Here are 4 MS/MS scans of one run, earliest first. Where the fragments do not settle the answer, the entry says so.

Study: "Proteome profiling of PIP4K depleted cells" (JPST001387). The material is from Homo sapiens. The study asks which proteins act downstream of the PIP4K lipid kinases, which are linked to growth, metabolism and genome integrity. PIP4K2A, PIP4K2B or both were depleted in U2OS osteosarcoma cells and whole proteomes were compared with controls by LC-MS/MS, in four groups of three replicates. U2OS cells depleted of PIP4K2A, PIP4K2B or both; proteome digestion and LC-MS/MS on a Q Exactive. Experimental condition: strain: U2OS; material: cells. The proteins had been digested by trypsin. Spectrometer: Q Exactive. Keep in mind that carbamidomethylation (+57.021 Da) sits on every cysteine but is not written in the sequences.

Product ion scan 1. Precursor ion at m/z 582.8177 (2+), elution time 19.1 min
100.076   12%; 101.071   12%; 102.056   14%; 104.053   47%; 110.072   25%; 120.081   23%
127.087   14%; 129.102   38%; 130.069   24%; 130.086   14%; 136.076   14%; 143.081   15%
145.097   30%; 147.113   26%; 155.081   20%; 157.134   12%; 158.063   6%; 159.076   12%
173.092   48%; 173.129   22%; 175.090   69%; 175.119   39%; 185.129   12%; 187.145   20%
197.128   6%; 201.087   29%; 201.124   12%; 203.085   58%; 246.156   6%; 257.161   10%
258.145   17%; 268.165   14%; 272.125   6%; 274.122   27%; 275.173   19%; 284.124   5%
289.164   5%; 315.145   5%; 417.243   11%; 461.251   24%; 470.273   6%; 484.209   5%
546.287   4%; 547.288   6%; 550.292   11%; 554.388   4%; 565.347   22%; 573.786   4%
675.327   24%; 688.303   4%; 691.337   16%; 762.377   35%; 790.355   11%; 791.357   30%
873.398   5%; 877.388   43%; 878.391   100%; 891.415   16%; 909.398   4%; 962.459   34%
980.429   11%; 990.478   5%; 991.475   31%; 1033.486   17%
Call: no peptide assigned

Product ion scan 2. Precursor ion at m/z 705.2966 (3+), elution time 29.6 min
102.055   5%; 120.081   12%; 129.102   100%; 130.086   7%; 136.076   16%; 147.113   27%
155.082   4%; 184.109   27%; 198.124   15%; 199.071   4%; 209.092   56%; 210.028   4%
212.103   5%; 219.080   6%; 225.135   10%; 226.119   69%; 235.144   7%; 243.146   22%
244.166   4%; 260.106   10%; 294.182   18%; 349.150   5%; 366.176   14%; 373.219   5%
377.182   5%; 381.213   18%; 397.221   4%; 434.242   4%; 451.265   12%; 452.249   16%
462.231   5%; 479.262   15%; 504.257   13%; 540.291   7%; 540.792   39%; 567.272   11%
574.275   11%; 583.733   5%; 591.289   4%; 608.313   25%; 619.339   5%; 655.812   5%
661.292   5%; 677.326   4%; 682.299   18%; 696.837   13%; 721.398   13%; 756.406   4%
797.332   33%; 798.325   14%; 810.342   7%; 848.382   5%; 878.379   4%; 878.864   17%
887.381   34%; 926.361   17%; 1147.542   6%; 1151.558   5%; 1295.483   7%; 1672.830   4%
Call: unassigned

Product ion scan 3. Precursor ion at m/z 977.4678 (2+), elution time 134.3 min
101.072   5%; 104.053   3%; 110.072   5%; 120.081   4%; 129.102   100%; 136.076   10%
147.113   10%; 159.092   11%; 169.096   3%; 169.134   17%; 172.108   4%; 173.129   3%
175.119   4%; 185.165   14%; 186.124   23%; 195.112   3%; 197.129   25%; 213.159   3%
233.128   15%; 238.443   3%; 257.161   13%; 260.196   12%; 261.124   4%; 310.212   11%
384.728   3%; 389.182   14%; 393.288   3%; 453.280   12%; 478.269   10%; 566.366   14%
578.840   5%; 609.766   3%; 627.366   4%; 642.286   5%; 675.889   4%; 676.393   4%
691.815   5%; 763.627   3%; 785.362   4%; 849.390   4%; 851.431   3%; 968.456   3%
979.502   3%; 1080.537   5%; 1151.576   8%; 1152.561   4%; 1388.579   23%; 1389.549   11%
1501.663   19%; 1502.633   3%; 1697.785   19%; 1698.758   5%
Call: unknown

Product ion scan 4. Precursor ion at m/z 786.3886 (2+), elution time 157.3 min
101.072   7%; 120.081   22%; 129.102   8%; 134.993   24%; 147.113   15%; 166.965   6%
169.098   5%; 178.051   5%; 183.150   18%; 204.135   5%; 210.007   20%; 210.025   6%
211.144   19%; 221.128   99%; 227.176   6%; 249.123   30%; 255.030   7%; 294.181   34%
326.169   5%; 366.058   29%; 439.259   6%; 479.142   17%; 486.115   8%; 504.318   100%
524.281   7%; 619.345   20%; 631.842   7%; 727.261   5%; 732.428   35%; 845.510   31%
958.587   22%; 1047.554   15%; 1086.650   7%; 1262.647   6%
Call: no confident match